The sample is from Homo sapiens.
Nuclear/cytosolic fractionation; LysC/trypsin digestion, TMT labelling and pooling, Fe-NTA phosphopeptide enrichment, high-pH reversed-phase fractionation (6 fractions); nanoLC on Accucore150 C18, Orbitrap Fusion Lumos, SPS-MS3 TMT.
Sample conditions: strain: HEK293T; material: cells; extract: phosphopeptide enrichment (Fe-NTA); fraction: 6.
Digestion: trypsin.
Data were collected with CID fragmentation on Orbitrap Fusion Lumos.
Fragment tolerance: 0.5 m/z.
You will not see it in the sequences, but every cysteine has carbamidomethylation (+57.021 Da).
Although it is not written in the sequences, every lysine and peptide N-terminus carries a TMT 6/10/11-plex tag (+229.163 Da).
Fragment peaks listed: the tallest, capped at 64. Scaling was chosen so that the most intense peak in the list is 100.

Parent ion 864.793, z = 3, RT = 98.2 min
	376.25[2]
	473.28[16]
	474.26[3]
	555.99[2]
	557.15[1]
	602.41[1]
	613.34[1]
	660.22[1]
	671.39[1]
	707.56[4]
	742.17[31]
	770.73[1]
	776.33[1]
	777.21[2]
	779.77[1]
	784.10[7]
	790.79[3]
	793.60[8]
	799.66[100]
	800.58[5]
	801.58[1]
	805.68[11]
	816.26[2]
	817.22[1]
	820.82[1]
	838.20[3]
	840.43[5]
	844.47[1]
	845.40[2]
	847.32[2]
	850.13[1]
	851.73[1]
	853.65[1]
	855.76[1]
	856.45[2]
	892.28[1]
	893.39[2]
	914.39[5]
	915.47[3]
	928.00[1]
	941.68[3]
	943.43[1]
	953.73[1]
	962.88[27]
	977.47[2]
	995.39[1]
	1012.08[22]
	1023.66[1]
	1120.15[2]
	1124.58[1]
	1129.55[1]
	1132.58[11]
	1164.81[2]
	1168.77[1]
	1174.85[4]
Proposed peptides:
- EGSVLDILKS[Phospho]PGFAS[Phospho]PK	secure
Mods: phosphorylation on S10 and phosphorylation on S15; Calculated monoisotopic mass: 2591.3622 Da; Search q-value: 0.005; From protein: Nuclear pore complex protein Nup153 (NUP153, P49790); Taxon: Homo sapiens; Observed mass: 2591.357 Da
What each peak is:
473.28 → y2
474.26 → y2 isotope
707.56 → b9++
742.17 → b10-H3PO4++
840.43 → y5-H2O
914.39 → y7-H3PO4
941.68 → b13++
977.47 → b14++